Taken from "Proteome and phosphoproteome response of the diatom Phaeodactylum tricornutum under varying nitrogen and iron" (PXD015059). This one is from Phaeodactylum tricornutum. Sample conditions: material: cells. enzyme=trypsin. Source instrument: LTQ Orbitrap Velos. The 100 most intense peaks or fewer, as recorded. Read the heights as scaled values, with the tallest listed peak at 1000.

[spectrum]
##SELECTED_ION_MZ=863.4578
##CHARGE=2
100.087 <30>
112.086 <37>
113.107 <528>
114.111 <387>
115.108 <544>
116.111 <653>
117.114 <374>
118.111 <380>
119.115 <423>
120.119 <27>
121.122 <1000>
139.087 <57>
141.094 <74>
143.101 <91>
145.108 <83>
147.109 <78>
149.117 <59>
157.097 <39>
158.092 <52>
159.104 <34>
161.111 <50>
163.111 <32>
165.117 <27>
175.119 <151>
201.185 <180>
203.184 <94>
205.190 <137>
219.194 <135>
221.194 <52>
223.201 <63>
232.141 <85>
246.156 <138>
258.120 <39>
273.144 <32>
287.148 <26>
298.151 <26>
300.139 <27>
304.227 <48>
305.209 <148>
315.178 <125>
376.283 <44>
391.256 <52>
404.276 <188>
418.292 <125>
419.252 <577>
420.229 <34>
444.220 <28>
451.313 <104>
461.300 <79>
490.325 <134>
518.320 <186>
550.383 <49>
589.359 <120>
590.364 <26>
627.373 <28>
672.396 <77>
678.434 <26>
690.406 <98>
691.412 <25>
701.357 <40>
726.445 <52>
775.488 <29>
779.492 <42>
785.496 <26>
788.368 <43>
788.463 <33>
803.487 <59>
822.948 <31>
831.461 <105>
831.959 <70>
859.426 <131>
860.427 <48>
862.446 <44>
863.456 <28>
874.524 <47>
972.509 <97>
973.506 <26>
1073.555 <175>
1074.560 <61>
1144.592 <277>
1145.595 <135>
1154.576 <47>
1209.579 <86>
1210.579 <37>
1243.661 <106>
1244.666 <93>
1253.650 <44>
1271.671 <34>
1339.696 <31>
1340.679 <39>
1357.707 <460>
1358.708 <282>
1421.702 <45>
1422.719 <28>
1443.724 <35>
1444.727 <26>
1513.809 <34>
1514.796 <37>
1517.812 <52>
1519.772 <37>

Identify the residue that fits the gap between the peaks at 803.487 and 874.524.
Difference 71.037, in line with alanine (A) (residue mass 71.037).

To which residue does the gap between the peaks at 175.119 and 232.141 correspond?
Spacing 57.022 -> glycine (G), residue mass 57.021.

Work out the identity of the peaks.
175.119 y1 +R; 232.141 y2 +G; 419.252 b1 +[iTRAQ8plex]-N; 518.320 b2 +V; 589.359 b3 +A; 690.406 b4 +T; 803.487 b5 +I; 874.524 b6 +A; 158.092 y1-NH3; 315.178 y3-CH4SO; 444.220 y4-CH4SO; 701.357 y7-CH4SO; 859.426 y9-CH4SO; 972.509 y10-CH4SO; 1073.555 y11-CH4SO; 1144.592 y12-CH4SO; 1243.661 y13-CH4SO; 672.396 b4-H2O; 785.496 b5-H2O; 391.256 a1; 490.325 a2; 831.461 precursor-CH4SO^2+; 863.456 precursor^2+; 112.086 imm(R-NH3); 305.209 cleaved tag; 113.107 tag reporter; 114.111 tag reporter; 115.108 tag reporter; 116.111 tag reporter; 117.114 tag reporter; 118.111 tag reporter; 119.115 tag reporter; 120.119 tag reporter; 121.122 tag reporter; 590.364 b3 M+1; 691.412 b4 M+1; 831.959 precursor-CH4SO^2+ M+1; 860.427 y9-CH4SO M+1; 973.506 y10-CH4SO M+1; 1074.560 y11-CH4SO M+1; 1145.595 y12-CH4SO M+1; 1244.666 y13-CH4SO M+1

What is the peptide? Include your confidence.
1. [iTRAQ8plex]-NVATIASGSIEM[Oxidation]GR - 0.99

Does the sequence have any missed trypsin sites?
None were missed.

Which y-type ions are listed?
y1 and y2.

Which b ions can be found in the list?
b1, b2, b3, b4, b5 and b6.

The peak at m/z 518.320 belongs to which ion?
You are looking at b2 at m/z 518.320, which corresponds to the first 2 residues (NV), charge 1+.